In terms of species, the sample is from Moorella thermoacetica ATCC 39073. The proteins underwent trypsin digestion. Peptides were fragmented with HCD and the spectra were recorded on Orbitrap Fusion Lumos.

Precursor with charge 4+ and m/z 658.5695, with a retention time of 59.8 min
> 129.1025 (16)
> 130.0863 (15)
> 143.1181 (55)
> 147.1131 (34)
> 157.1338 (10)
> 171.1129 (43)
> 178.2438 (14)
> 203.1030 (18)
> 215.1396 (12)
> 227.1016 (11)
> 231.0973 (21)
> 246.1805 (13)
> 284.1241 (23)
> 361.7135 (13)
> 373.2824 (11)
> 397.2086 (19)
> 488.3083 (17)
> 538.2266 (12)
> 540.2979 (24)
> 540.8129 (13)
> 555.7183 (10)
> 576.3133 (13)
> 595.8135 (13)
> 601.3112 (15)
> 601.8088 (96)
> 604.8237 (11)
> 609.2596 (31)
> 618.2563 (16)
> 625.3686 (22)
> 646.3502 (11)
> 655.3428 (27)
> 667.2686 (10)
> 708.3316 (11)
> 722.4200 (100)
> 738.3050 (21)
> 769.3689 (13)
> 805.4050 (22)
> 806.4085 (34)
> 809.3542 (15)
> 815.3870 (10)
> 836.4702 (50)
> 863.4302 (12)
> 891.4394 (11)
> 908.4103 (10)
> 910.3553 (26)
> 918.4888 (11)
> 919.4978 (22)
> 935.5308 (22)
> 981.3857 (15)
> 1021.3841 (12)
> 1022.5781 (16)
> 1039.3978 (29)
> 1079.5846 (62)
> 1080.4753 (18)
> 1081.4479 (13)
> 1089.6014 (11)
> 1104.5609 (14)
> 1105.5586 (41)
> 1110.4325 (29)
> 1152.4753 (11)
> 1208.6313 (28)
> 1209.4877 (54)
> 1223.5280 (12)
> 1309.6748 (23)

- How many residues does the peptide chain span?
  Its length is 25 residues.

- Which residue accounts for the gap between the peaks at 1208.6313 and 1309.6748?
  The difference is 101.0435, which corresponds to threonine (T), residue mass 101.0477.

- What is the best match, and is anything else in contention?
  {"VAEGDHVEAGDELTEGSVNPHDLLK": 0.99}

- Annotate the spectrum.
  y1-H2O 129.10 | y1-NH3 130.09 | a2 143.12 | y1 147.11 | b2 171.11 | int TE-CO 203.10 | int LT 215.14 | int TE 231.10 | y6(2+) 361.71 | y3 373.28 | y4 488.31 | y10(2+) 540.30 | int PHDLL 576.31 | y11-H2O(2+) 595.81 | y11(2+) 604.82 | b6 609.26 | y5 625.37 | y12(2+) 655.34 | b7 708.33 | y6 722.42 | y7 836.47 | b9 908.41 | y8 935.53 | y10 1079.58 | y11 1208.63 | y12 1309.67

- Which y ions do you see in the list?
  y1, y3, y4, y5, y6, y7, y8, y10, y11 and y12.

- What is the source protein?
  DNA-directed RNA polymerase subunit beta' (rpoC, A0A1D7XEX4, Neomoorella thermoacetica), residues 970 to 994.